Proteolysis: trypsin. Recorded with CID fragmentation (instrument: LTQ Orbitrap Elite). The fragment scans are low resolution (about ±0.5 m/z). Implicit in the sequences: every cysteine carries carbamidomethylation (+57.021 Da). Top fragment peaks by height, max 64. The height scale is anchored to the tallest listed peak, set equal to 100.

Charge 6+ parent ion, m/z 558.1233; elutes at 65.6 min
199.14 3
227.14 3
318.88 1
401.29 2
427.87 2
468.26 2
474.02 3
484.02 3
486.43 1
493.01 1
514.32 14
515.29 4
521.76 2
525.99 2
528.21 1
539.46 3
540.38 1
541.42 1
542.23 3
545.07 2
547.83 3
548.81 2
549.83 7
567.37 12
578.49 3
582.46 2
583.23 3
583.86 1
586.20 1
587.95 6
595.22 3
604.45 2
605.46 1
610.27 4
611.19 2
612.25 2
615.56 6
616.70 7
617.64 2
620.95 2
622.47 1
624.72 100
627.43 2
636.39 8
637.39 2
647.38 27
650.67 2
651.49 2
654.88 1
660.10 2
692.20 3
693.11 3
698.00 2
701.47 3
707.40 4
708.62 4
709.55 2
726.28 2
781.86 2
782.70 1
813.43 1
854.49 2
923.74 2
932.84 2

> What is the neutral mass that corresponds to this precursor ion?
The expression (m/z − 1.00728) × 6 evaluates to 3342.696 Da.

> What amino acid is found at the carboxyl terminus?
Lysine, symbol K.

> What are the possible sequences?
LLGDDPKEEEKLESHLQNLSTLM(ox)APTYKK (0.99)

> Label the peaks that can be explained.
199.14 (a(2)) | 227.14 (b(2)) | 427.87 (y(7)(2+)) | 514.32 (b(5)) | 515.29 (b(5) 13C) | 539.46 (y(4)) | 540.38 (y(4) 13C) | 636.39 (y(5)) | 637.39 (y(5) 13C) | 707.40 (y(6))